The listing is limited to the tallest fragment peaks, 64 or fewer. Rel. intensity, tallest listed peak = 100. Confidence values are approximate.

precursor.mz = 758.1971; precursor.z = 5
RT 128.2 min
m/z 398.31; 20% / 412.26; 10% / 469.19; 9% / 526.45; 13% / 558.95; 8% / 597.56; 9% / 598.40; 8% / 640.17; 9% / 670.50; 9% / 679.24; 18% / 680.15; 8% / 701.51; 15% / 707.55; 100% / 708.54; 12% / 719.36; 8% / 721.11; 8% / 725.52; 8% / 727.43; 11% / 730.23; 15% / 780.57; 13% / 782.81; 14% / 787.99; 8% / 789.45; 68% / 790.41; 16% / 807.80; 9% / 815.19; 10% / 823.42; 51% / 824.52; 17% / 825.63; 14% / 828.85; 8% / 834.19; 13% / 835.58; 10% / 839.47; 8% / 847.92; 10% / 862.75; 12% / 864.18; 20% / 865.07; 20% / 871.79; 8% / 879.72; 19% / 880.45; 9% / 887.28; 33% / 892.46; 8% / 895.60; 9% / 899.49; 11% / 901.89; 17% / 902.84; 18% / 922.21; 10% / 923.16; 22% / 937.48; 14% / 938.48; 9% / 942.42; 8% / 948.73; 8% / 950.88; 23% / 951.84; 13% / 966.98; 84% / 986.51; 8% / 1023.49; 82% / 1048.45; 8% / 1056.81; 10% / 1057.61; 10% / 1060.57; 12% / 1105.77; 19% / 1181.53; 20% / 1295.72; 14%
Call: R(+10)LNSK(+8)PQDLTDAYGPPSNFLEIDIFNPQTVGVGR(+10), very likely
PTMs: a heavy SILAC label on R1, a heavy SILAC label on K5 and a heavy SILAC label on R34
Calculated mass: 3785.9371 Da
Share of listed intensity explained: 30%
Source protein: Sorting nexin-12 (SNX12, Q9UMY4)
Location: 11-44
Stretches of unproven order: R1-G14, P15-F19, L20-E21, I22-F25, P27-V30, G31-R34
Fragment matches:
y4+	398.31
y8+	823.42
y9+	937.48
y20++	1105.77
b14++	789.45
b19++	1060.57
b19+++	707.55
b21++	1181.53
b23++ or y12-NH3+	1295.72
y8+ isotope	824.52
y9+ isotope	938.48

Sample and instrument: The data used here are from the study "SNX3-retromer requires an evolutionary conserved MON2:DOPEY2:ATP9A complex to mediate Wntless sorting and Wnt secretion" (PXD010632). Biological source: Homo sapiens. Sample conditions: strain: RPE-1; material: cell lysate; extract: GFP nanotrap immunoprecipitation; silac channels: GFP (light), GFP-SNX3 (medium), GFP-SNX12 (heavy). Digestion: trypsin. Precursors were fragmented using CID; instrument: LTQ Orbitrap Velos. MS2 resolution: low (0.5 m/z tolerance).